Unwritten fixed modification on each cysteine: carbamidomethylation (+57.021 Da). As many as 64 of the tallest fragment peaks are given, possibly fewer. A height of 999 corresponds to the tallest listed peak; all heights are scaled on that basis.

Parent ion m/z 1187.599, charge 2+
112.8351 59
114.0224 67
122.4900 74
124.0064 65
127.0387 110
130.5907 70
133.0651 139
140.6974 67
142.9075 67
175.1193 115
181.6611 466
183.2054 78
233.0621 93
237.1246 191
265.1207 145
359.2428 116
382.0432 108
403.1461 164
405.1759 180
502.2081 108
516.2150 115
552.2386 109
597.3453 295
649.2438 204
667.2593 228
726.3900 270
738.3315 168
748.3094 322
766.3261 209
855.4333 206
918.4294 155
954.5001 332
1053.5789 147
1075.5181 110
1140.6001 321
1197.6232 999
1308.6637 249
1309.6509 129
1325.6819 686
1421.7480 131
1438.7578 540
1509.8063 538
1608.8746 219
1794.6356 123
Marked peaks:
| m/z | ion |
|---|---|
| 175.1193 | y1 +R |
| 359.2428 | y3 +LA |
| 597.3453 | y5 +HT |
| 726.3900 | y6 +E |
| 855.4333 | y7 +E |
| 954.5001 | y8 +V |
| 1053.5789 | y9 +V |
| 1140.6001 | y10 +S |
| 1197.6232 | y11 +G |
| 1325.6819 | y12 +Q |
| 1438.7578 | y13 +L |
| 1509.8063 | y14 +A |
| 1608.8746 | y15 +V |
| 265.1207 | b2 +TY |
| 667.2593 | b6 |
| 766.3261 | b7 +V |
| 1308.6637 | y12-17 |
| 1421.7480 | y13-17 |
| 405.1759 | b4-18 |
| 649.2438 | b6-18 |
| 748.3094 | b7-18 |
| 918.4294 | b9-18 |
| 237.1246 | a2 |
| 738.3315 | a7 |
| 403.1461 | internal SAED |
Proposed sequence: TYSAEDVVALQGSVVEEHTLAR - 99%
Mods: none; Calculated mass: 2373.1812 Da; Bonds covered: 15 of 21; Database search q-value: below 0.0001; Protein match: Isocitrate lyase (icl, P9WKK7); Residues: 29-50; Protein's organism: Mycobacterium tuberculosis; Measured neutral mass: 2373.183 Da

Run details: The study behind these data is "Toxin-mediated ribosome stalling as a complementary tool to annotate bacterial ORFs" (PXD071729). Species sampled: Mycobacterium tuberculosis H37Rv. Cleaved with trypsin. The instrument was Orbitrap Eclipse.